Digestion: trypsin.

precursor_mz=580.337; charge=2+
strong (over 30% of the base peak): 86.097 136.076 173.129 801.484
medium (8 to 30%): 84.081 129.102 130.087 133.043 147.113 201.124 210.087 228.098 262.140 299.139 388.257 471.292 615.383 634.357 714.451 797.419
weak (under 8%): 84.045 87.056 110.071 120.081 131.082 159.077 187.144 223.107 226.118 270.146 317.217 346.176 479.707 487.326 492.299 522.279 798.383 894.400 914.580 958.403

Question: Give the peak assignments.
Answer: 86.10 -> L/I immonium, 801.48 -> y8, 228.10 -> b3-H2O, 714.45 -> y7, 147.11 -> y1, 84.08 -> K-NH3 immonium, 129.10 -> y1-H2O, 615.38 -> y6, 130.09 -> y1-NH3, 388.26 -> y4, 317.22 -> y3, 131.08 -> a2, 487.33 -> y5, 492.30 -> y10-H2O 2+, 159.08 -> b2, 914.58 -> y9, 84.05 -> Q-NH3 immonium

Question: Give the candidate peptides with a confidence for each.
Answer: ASSLSVQVAGLK
Confidence in the match: confident
Alternatives: none